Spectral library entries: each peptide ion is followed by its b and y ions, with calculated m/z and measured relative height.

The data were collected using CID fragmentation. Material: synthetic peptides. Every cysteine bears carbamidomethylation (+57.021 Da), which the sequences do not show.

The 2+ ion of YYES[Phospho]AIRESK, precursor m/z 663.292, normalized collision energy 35
234.145=70 = y2
327.134=83 = b2
363.187=13 = y3
435.708=2 = y7^2
456.177=30 = b3
482.202=1 = b7^2
500.229=17 = y8^2
519.289=91 = y4
546.724=100 = b8^2
581.761=39 = y9^2
590.240=8 = b9^2
623.175=52 = b4
632.373=38 = y5
694.212=4 = b5
703.410=54 = y6
807.296=3 = b6
870.408=48 = y7
963.397=35 = b7
999.451=43 = y8
1092.440=91 = b8
1162.514=5 = y9
1179.472=13 = b9

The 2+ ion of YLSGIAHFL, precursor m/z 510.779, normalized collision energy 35
277.155=35 = b2
279.170=2 = y2
364.187=10 = b3
372.706=2 = y7^2
416.229=3 = y3
421.208=3 = b4
445.232=11 = b8^2
487.266=19 = y4
534.292=7 = b5
600.350=3 = y5
605.329=1 = b6
657.372=11 = y6
742.388=3 = b7
744.404=100 = y7
857.488=2 = y8
889.457=2 = b8

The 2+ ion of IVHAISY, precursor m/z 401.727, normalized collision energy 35
182.081=77 = y1
213.160=2 = b2
269.113=88 = y2
311.190=3 = b6^2
350.219=6 = b3
382.197=3 = y3
421.256=19 = b4
453.234=2 = y4
534.340=87 = b5
590.293=6 = y5
621.372=100 = b6
689.362=3 = y6

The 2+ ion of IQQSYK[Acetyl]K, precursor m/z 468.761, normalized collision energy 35
147.113=2 = y1
242.150=38 = b2
317.218=3 = y2
370.208=8 = b3
395.708=3 = b6^2
412.219=16 = y6^2
457.241=4 = b4
480.282=4 = y3
567.314=21 = y4
620.304=6 = b5
695.372=100 = y5
790.409=9 = b6
823.431=4 = y6

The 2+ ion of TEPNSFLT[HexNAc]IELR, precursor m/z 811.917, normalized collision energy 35
288.203=2 = y2
417.246=6 = y3
529.225=1 = b5
530.330=2 = y4
676.294=5 = b6
696.872=100 = y10^2
761.393=2 = y11^2
789.378=6 = b7
1392.737=4 = y10

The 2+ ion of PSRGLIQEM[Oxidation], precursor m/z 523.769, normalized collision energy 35
166.053=13 = y1
185.092=2 = b2
295.096=18 = y2
312.695=1 = b6^2
341.193=13 = b3
376.724=10 = b7^2
398.215=4 = b4
423.154=27 = y3
431.726=3 = y7^2
441.246=42 = b8^2
475.242=8 = y8^2
511.299=32 = b5
536.238=6 = y4
624.383=100 = b6
649.323=2 = y5
706.344=5 = y6
752.441=87 = b7
862.445=5 = y7
881.484=54 = b8
949.477=5 = y8

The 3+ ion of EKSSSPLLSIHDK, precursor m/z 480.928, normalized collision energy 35
262.140=11 = y2
300.161=19 = y5^2
308.650=7 = b6^2
356.703=37 = y6^2
399.199=19 = y3
413.245=7 = y7^2
461.771=19 = y8^2
465.251=7 = b9^2
505.287=4 = y9^2
512.283=19 = y4
548.803=11 = y10^2
590.322=7 = b11^2
592.320=78 = y11^2
599.315=100 = y5
647.836=7 = b12^2
656.367=4 = y12^2
712.399=70 = y6
729.378=11 = b7
825.483=7 = y7

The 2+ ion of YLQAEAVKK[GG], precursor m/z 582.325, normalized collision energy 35
261.156=30 = y1
277.155=25 = b2
389.251=65 = y2
405.213=33 = b3
444.251=48 = y7^2
452.250=3 = b8^2
476.250=22 = b4
488.319=39 = y3
500.793=14 = y8^2
559.356=81 = y4
605.293=14 = b5
676.330=23 = b6
688.399=48 = y5
759.436=100 = y6
775.398=41 = b7
887.495=52 = y7
903.493=8 = b8
1000.579=2 = y8

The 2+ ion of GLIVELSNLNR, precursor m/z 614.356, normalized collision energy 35
175.119=5 = y1
284.197=38 = b3
289.162=65 = y2
383.265=29 = b4
402.246=38 = y3
472.762=12 = y8^2
512.308=61 = b5
516.289=91 = y4
529.304=42 = y9^2
585.846=6 = y10^2
603.321=100 = y5
625.392=62 = b6
712.424=69 = b7
716.405=69 = y6
826.467=21 = b8
845.448=93 = y7
939.551=70 = b9
944.516=65 = y8
1053.594=32 = b10
1057.600=5 = y9

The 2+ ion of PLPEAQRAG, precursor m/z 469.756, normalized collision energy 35
211.144=26 = b2
364.688=100 = y7^2
396.722=3 = b7^2
421.230=3 = y8^2
431.236=3 = y4
432.240=6 = b8^2
437.239=2 = b4
502.273=4 = y5
631.316=1 = y6
728.369=93 = y7

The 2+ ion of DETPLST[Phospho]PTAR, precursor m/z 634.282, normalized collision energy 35
245.077=15 = b2
246.156=3 = y2
346.124=26 = b3
347.204=3 = y3
413.197=2 = y7^2
443.177=2 = b4
444.257=16 = y4
461.723=99 = y8^2
512.247=48 = y9^2
556.261=7 = b5
576.768=12 = y10^2
625.271=100 = y5
643.293=3 = b6
712.303=15 = y6
824.307=2 = b7
825.387=3 = y7
922.439=66 = y8
1022.408=2 = b9
1023.487=5 = y9
1093.445=2 = b10

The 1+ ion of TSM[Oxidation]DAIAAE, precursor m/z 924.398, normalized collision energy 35
403.219=6 = y4
451.149=4 = b4
522.186=11 = b5
589.283=5 = y6
635.271=59 = b6
706.308=47 = b7
736.318=4 = y7
777.345=100 = b8

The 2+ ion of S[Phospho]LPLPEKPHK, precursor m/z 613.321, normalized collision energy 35
281.090=2 = b2
368.211=5 = y6^2
378.142=2 = b3
381.224=7 = y3
424.753=1 = y7^2
473.279=100 = y8^2
491.227=9 = b4
509.319=13 = y4
529.821=17 = y9^2
540.268=2 = b9^2
717.322=9 = b6
735.415=37 = y6
845.417=1 = b7
848.499=7 = y7
945.552=4 = y8
1079.529=3 = b9

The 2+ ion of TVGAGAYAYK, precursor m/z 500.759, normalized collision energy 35
201.123=23 = b2
258.145=4 = b3
310.176=1 = y2
329.182=5 = b4
381.213=1 = y3
386.203=2 = b5
400.701=2 = y8^2
450.235=3 = y9^2
457.241=1 = b6
544.277=3 = y4
615.314=2 = y5
672.335=14 = y6
743.372=3 = y7
800.394=100 = y8
854.404=1 = b9